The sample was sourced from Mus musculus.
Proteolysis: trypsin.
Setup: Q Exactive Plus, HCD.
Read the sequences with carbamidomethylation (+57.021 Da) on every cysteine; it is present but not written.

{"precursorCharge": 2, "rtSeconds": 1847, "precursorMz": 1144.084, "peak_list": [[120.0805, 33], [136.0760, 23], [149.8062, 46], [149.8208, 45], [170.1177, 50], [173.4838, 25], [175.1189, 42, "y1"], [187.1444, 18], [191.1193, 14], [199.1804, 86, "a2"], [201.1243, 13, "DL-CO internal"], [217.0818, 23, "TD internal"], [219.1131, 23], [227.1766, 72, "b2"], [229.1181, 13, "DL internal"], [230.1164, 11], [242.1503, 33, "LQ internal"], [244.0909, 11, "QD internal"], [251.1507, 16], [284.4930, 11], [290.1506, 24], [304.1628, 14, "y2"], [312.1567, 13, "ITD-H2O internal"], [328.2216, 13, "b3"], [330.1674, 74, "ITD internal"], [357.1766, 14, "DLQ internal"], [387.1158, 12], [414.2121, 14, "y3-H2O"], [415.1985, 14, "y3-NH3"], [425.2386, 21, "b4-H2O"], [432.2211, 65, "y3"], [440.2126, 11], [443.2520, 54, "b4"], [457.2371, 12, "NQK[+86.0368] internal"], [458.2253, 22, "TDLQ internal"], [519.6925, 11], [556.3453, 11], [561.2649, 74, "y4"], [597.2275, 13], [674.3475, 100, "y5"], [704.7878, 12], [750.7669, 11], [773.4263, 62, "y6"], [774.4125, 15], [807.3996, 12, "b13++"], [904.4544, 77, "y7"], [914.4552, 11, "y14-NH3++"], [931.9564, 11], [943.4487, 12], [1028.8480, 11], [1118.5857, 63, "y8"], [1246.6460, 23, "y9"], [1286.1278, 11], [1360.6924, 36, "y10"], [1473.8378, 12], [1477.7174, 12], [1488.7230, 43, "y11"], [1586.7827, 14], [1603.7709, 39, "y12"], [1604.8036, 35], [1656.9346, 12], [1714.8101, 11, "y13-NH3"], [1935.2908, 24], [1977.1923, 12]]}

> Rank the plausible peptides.
LITDLQDQNQK[+86.0368]MVLEQER - 90%